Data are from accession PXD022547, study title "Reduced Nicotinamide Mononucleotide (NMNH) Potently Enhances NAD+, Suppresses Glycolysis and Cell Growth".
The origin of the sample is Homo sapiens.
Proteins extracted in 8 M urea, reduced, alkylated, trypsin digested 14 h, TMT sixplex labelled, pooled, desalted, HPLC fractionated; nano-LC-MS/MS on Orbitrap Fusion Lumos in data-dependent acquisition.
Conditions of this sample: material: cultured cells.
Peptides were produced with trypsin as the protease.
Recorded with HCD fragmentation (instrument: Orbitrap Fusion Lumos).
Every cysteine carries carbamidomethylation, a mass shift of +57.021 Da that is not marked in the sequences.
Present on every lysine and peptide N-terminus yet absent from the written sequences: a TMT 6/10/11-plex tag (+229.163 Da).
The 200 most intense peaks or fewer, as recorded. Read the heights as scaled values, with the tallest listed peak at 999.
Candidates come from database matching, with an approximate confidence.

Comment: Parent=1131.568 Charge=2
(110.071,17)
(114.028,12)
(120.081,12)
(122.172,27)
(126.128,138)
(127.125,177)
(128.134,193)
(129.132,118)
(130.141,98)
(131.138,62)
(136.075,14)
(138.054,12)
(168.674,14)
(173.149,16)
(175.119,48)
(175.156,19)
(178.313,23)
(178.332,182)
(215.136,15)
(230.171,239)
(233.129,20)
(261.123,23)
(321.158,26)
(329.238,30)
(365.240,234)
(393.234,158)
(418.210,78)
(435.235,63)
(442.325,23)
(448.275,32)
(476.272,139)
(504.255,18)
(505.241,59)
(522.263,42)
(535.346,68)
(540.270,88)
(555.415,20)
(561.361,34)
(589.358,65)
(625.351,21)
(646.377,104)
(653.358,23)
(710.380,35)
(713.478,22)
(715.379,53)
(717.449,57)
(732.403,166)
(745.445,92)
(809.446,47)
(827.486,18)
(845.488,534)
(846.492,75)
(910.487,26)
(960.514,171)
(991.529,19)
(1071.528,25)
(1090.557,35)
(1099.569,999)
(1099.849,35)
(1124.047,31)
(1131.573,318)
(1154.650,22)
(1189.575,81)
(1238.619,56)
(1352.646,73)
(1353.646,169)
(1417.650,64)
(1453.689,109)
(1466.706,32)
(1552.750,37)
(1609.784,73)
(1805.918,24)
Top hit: YM(+15.99)IGVTYGGDDIPLSPYR, 0.99
Modifications: oxidation on M2
Formula: C100[13C]4H157N22[15N]O31S
Theoretical neutral mass: 2261.1241 Da
Matched intensity: 86%
Bond coverage: 13 of 17
Species: Homo sapiens
Observed mass: 2261.121 Da
Order not shown by the fragments: G8-D10, P13-L14, P16-Y17
Assignments: 126.128: reporter ion; 127.125: reporter ion; 128.134: reporter ion; 129.132: reporter ion; 130.141: reporter ion; 131.138: reporter ion; 136.075: immonium Y; 175.119: y1; 230.171: whole tag; 233.129: internal-PY-CO; 261.123: internal-PY; 321.158: y2-NH3; 365.240: a1; 393.234: b1; 418.210: y3-NH3; 435.235: y3; 476.272: b2-CH4SO; 504.255: y4-H2O; 505.241: y4-NH3; 522.263: y4; 540.270: b2; 589.358: b3-CH4SO; 625.351: a3; 646.377: b4-CH4SO; 653.358: b3; 710.380: b4; 715.379: y6-NH3; 732.403: y6; 745.445: b5-CH4SO; 809.446: b5; 827.486: y7-H2O; 845.488: y7; 846.492: b6-CH4SO; 910.487: b6; 960.514: y8; 1099.569: parent-CH4SO++; 1131.573: parent++; 1189.575: y11; 1238.619: b10-CH4SO; 1352.646: y12; 1353.646: b11-CH4SO; 1417.650: b11; 1453.689: y13; 1552.750: y14; 1609.784: y15